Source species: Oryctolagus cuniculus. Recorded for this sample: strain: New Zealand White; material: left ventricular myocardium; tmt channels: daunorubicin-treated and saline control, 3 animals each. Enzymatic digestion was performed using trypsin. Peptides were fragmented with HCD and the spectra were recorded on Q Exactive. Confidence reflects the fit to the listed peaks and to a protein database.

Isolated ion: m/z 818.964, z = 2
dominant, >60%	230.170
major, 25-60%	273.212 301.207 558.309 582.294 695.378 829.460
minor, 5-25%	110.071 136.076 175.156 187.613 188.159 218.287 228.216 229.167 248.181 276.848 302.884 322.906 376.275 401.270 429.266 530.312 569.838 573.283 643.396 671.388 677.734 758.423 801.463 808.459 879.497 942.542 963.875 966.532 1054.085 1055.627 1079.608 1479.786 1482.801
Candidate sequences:
1) (+229.16)-AQELSALLGC(+45.99)K(+229.16) - 99%
Modifications: a TMT 6/10/11-plex tag on the N-terminus, methylthio (MMTS) blocking on C10 and a TMT 6/10/11-plex tag on K11 | Explained intensity: 74% | Cleavages seen: 9 of 10 | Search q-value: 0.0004 | Protein match: Haloacid dehalogenase-like hydrolase domain-containing 5 (HDHD5, G1SWP1) | Taxon: Oryctolagus cuniculus | Precursor neutral mass: 1635.913 Da
Ions assigned:
tag ion	230.170
a1	273.212
b1	301.207
y1	376.275
a2	401.270
b2	429.266
a3	530.312
b3	558.309
y3	582.294
a4	643.396
b4	671.388
y4	695.378
b5	758.423
a6	801.463
y5	808.459
b6	829.460
y6	879.497
b7	942.542
y7	966.532
b8	1055.627
y8	1079.608